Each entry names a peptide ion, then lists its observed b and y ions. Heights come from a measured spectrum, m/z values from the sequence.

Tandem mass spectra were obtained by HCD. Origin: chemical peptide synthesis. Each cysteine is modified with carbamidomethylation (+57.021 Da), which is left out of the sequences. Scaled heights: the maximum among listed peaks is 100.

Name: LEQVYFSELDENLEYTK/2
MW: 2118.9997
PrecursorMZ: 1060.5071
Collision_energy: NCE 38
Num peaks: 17
147.113 15 y1+
243.134 57 b2+
248.160 23 y2+
371.193 100 b3+
411.224 30 y3+
470.261 14 b4+
540.266 25 y4+
633.324 2 b5+
653.350 15 y5+
767.393 11 y6+
896.436 14 y7+
1011.463 11 y8+
1124.547 9 y9+
1253.590 4 y10+
1340.622 10 y11+
1487.690 6 y12+
1650.753 2 y13+

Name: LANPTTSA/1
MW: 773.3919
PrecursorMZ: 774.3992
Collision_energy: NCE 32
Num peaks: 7
177.087 5 y2+
185.128 9 b2+
278.135 11 y3+
299.171 29 b3+
476.235 100 y5+
497.272 5 b5+
590.278 8 y6+

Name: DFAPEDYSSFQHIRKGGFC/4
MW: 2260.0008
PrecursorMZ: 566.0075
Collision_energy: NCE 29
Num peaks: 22
179.048 27 y1+
263.103 35 b2+
326.117 1 y2+
334.140 6 b3+
446.224 2 y11+++
475.235 2 y12+++
487.753 3 y8++
551.782 4 y9++
568.255 2 y5+
625.317 9 y10++
643.297 100 y16+++
666.976 22 y17+++
668.833 23 y11++
675.262 2 b6+
712.349 31 y12++
724.356 3 y6+
793.880 11 y13++
837.440 2 y7+
851.394 26 y14++
915.915 20 y15++
964.441 3 y16++
974.499 2 y8+

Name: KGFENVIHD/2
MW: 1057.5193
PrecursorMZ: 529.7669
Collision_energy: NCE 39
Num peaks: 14
186.124 7 b2+
271.104 100 y2+
333.192 4 b3+
384.188 14 y3+
462.235 7 b4+
463.248 2 b8++
483.256 2 y4+
576.278 7 b5+
597.299 3 y5+
675.346 15 b6+
726.342 2 y6+
788.430 9 b7+
873.410 2 y7+
930.432 5 y8+

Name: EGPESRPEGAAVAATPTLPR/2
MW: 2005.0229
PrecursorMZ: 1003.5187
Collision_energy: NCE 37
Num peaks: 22
175.119 32 y1+
187.071 14 b2+
272.172 35 y2+
284.124 19 b3+
541.249 19 b11++
583.356 34 y5+
626.302 11 b13++
656.300 34 b6+
675.872 12 y14++
755.441 13 y7+
797.439 76 y16++
826.478 29 y8+
882.395 14 b8+
925.547 14 y9+
938.997 72 y19++
996.584 12 y10+
1067.621 15 y11+
1124.642 26 y12+
1251.596 14 b13+
1322.634 15 b14+
1350.738 100 y14+
1423.681 19 b15+

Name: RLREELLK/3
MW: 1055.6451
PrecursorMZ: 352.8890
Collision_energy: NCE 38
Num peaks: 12
147.113 19 y1+
187.144 1 y3++
213.650 11 b3++
260.197 4 y2+
270.192 7 b2+
278.172 28 b4++
342.693 100 b5++
399.235 6 b6++
426.294 2 b3+
555.336 1 b4+
684.379 3 b5+
797.463 1 b6+

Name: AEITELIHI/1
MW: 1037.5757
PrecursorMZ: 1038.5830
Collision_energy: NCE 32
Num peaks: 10
201.087 15 b2+
269.161 100 y2+
314.171 14 b3+
382.245 22 y3+
415.219 22 b4+
495.329 9 y4+
544.261 49 b5+
657.345 42 b6+
770.429 9 b7+
907.488 13 b8+

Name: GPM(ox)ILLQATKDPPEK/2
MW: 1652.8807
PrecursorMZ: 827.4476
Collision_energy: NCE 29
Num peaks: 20
147.113 3 y1+
155.081 2 b2+
276.155 1 y2+
302.117 8 b3+
373.208 8 y3+
415.201 10 b4+
470.261 100 y4+
528.285 9 b5+
585.288 3 y5+
641.369 6 b6+
713.383 2 y6+
769.428 2 b7+
814.430 5 y7+
840.465 2 b8+
885.468 7 y8+
1013.526 9 y9+
1126.610 14 y10+
1184.634 27 b11+
1239.694 7 y11+
1352.778 2 y12+

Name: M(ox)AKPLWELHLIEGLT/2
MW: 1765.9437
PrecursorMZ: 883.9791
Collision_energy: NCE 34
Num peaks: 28
120.066 3 y1+
219.080 37 b2+
233.150 4 y2+
347.175 14 b3+
419.214 2 y4+
436.720 7 b7++
444.228 2 b4+
493.262 16 b8++
532.298 2 y5+
557.312 6 b5+
561.792 100 b9++
618.334 46 b10++
674.876 12 b11++
739.397 9 b12++
743.391 4 b6+
767.908 14 b13++
782.441 8 y7+
810.461 4 y14++
824.450 2 b14++
872.433 11 b7+
895.525 2 y8+
985.518 43 b8+
1024.567 1 y9+
1122.576 6 b9+
1210.647 1 y10+
1235.661 3 b10+
1348.745 1 b11+
1420.783 10 y12+

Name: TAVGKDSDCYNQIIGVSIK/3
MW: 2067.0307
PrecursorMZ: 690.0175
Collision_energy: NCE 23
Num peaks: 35
147.113 5 y1+
173.092 39 b2+
260.197 3 y2+
272.160 12 b3+
347.229 33 y3+
429.276 5 y8++
446.297 4 y4+
457.277 2 b5+
467.700 8 b9++
486.298 10 y9++
503.319 47 y5+
549.232 5 b10++
567.830 5 y10++
606.253 20 b11++
616.403 100 y6+
647.845 3 y11++
659.336 2 b7+
670.283 85 b12++
726.825 37 b13++
729.487 53 y7+
774.363 7 b8+
783.367 10 b14++
811.878 9 b15++
857.545 24 y8+
861.412 7 b16++
870.435 2 y15++
898.946 27 y16++
934.393 19 b9+
948.480 63 y17++
971.588 22 y9+
983.999 3 y18++
1097.457 11 b10+
1134.652 4 y10+
1211.500 5 b11+
1339.558 5 b12+

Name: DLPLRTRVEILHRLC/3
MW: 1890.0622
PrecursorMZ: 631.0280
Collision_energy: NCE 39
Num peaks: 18
179.048 100 y1+
229.118 22 b2+
292.133 11 y2+
293.150 2 y4++
349.692 4 y5++
426.756 11 b7++
448.234 9 y3+
540.812 15 b9++
585.293 24 y4+
598.340 2 y9++
648.864 7 y10++
653.896 11 b11++
698.377 19 y5+
722.425 19 b12++
811.461 24 y6+
831.983 7 y13++
940.503 6 y7+
1039.572 6 y8+

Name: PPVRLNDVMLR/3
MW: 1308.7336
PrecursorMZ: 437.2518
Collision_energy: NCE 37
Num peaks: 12
175.119 42 y1+
288.203 7 y2+
396.722 2 b7++
419.243 12 y3+
508.787 8 y8++
518.312 37 y4+
558.321 11 y9++
606.848 100 y10++
633.339 5 y5+
747.382 8 y6+
792.436 2 b7+
860.466 16 y7+